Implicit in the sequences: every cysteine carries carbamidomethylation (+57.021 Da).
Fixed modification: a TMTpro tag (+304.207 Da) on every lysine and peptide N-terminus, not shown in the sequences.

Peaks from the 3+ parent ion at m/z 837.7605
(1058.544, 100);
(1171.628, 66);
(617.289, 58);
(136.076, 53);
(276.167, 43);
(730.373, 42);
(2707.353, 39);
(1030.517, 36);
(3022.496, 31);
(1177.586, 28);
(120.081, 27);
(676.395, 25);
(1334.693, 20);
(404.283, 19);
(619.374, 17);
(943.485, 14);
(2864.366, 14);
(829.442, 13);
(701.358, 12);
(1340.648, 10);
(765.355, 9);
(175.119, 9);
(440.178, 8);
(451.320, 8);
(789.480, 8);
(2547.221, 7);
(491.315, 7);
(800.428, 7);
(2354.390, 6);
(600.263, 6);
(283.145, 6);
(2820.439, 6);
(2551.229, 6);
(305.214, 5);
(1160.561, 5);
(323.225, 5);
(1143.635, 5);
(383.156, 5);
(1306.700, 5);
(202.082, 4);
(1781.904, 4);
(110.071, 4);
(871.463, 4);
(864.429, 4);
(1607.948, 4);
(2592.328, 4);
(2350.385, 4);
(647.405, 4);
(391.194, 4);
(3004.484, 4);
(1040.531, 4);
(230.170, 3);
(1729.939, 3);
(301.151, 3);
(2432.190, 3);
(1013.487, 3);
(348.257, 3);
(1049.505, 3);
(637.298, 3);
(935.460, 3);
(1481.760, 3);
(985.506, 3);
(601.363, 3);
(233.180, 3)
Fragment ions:
175.119  y1
276.167  y2
391.194  y3
617.289  y5
730.373  y6
829.442  y7
943.485  y8
1030.517  y9
1177.586  y10
1340.648  y11
404.283  b1
491.315  b2
619.374  b3
676.395  b4
789.480  b5
1058.544  b8
1171.628  b9
1334.693  b10
1481.760  b11
1781.904  b14
600.263  y5-NH3
1013.487  y9-NH3
1160.561  y10-NH3
601.363  b3-H2O
1040.531  b8-H2O
1143.635  a9
1306.700  a10
202.082  internal SN
301.151  internal SNV
383.156  internal LN(-17.03)GD
120.081  immonium F
136.076  immonium Y
305.214  cleaved tag
Match: VSQGLN(-17.03)GDLYFSNVLPEDTR
Confidence: more likely than not, 70%
Alternatives: anything else (less likely, 30%)

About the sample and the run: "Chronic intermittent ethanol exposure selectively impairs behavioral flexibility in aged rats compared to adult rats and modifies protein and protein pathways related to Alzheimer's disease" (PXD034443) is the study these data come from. Source organism: Rattus norvegicus. Peptides were generated by digestion with trypsin. Instrument used: Q Exactive HF.